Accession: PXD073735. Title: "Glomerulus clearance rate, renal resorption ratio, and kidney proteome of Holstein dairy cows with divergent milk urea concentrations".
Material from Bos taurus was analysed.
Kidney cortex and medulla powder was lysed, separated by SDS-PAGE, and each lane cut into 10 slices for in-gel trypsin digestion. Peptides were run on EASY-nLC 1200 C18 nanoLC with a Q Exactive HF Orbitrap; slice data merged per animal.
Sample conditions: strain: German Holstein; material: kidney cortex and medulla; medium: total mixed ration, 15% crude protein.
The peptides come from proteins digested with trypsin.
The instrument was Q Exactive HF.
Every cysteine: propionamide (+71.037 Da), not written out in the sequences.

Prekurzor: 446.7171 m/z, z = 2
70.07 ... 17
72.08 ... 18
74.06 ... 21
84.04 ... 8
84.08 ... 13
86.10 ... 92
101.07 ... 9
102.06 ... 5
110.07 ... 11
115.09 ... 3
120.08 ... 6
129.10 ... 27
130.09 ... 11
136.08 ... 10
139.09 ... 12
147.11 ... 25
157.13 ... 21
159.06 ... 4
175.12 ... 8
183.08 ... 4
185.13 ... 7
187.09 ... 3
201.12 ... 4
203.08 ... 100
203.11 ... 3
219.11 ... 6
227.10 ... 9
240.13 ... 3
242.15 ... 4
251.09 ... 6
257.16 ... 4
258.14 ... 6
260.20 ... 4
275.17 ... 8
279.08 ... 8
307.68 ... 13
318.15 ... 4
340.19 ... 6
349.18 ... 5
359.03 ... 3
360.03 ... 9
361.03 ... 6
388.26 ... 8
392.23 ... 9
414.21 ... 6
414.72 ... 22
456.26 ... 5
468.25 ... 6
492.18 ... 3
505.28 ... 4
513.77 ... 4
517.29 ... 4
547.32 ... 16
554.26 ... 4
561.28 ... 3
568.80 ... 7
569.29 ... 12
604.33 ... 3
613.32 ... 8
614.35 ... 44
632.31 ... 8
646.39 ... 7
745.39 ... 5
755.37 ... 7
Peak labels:
70.07,immonium P
84.04,immonium E-H2O
84.08,immonium K-NH3
86.10,immonium L/I
101.07,immonium Q
102.06,immonium E
129.10,y1-H2O
130.09,y1-NH3
147.11,y1
251.09,a2
257.16,y2-H2O
258.14,y2-NH3
275.17,y2
279.08,b2
307.68,y5^2
340.19,internal-PEI
388.26,y3
414.72,p-CH4SO^2
468.25,internal-PEIQ
517.29,y4
554.26,b5-CH4SO
614.35,y5
745.39,y6
Proposed peptide: M[+15.9949]MPEIQK
P(correct): 0.95
Not ruled out: MM[+15.9949]PEIQK (prob. 0.05)
The site of the modification is ambiguous.
Modified residues: oxidation on M1
Formula: C37H65N9O12S2
Theoretical neutral mass: 891.4194 Da
Precursor error: +0.3 ppm
Backbone bonds with an ion: 6 of 6